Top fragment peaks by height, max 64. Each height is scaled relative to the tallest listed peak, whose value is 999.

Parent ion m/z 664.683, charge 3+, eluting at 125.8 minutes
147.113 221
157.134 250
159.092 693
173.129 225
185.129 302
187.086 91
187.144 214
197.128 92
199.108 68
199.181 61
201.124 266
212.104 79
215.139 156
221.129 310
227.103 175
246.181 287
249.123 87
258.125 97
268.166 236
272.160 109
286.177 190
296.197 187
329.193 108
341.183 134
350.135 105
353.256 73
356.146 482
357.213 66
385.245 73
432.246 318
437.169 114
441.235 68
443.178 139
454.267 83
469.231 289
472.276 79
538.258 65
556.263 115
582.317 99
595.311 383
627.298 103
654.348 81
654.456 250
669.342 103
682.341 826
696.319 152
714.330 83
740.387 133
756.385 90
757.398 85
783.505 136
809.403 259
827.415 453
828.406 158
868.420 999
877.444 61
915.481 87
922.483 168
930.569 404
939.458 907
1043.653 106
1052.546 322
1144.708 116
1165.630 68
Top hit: ISLASPEEILAWSYGEVK 0.99
Formula: C92H142N20O29
Matched intensity: 64%
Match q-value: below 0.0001
Source protein: DNA-directed RNA polymerase subunit beta' (rpoC, A1B017)
Species: Paracoccus denitrificans
Measured neutral mass: 1991.027 Da
Ion assignments: y1 = 147.11; W immonium = 159.09; a2 = 173.13; internal-PE-CO = 199.11; b2 = 201.12; internal-PE = 227.10; y2 = 246.18; internal-AW = 258.13; internal-SLA = 272.16; b3-H2O = 296.20; internal-YGE = 350.14; internal-PEE = 356.15; y3-H2O = 357.21; b4 = 385.25; y4 = 432.25; internal-SYGE = 437.17; internal-SPEE = 443.18; b5-H2O = 454.27; internal-PEEI = 469.23; b5 = 472.28; internal-PEEIL = 582.32; y5 = 595.31; y6 = 682.34; b8-H2O = 809.40; b8 = 827.42; y7 = 868.42; b9-H2O = 922.48; y8 = 939.46; y9 = 1052.55; y10 = 1165.63
Likely interfering peptide: IATLFEPLLALK [z=2] - b2 = 185.13; b3 = 286.18; y6 = 654.46; y8 = 930.57; y9 = 1043.65

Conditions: Source organism: Paracoccus denitrificans PD1222. Mid-exponential cells in minimal medium with succinate or glycolate; SDS lysis with heat and sonication, TCEP reduction, iodoacetamide alkylation, SP3 cleanup, trypsin digestion, C18 desalting; LC-MS/MS on Q Exactive. The sample: strain: PD1222; material: cells; time: mid-exponential phase; extract: SDS lysate, tryptic peptides (SP3). Enzyme used for proteolysis: trypsin. What were the spectra measured on? Q Exactive.